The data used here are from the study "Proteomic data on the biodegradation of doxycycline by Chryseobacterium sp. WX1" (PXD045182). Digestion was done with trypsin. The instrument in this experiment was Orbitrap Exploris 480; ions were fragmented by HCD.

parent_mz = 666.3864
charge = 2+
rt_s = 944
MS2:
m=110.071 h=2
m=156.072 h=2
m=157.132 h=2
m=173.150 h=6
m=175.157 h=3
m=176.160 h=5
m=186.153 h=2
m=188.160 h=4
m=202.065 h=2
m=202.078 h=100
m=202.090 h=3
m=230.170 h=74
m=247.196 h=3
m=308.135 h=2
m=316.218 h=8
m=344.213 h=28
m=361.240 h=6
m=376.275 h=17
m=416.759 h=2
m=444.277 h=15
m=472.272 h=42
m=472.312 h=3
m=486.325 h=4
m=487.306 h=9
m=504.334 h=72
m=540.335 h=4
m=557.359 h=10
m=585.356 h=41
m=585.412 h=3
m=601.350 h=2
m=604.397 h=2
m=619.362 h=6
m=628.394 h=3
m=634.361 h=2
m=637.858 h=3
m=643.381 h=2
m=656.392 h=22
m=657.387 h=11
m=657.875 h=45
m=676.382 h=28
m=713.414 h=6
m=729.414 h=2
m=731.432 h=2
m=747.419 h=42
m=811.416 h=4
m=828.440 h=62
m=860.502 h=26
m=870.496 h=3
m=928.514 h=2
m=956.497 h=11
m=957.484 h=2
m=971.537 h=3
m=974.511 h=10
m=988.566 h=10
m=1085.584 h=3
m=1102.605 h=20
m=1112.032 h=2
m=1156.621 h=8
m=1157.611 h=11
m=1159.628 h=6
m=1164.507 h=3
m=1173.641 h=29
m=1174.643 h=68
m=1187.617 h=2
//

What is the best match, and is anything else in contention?
[TMT6plex]-NQLAGDQK[TMT6plex]
ID confidence: 0.99

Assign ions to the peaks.
376.28 y1 +K[TMT6plex]; 504.33 y2 +Q; 619.36 y3 +D; 676.38 y4 +G; 747.42 y5 +A; 860.50 y6 +L; 988.57 y7 +Q; 344.21 b1 +[TMT6plex]-N; 472.27 b2 +Q; 585.36 b3 +L; 656.39 b4 +A; 713.41 b5 +G; 828.44 b6 +D; 956.50 b7 +Q; 486.33 y2-H2O; 487.31 y2-NH3; 601.35 y3-H2O; 729.41 y5-H2O; 971.54 y7-NH3; 811.42 b6-NH3; 316.22 a1; 444.28 a2; 557.36 a3; 628.39 a4; 657.39 prec-H2O²⁺; 657.88 prec-NH3²⁺; 230.17 intact tag

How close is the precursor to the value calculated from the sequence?
Calculation gives m/z 666.3878, hence an error of -2.1 ppm.

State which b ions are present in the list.
b1, b2, b3, b4, b5, b6 and b7.

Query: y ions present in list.
y1, y2, y3, y4, y5, y6 and y7.

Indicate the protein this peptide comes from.
DNA repair protein RecN (EU348_13570, A0A411DP55, Chryseobacterium indologenes), residues 325 to 332.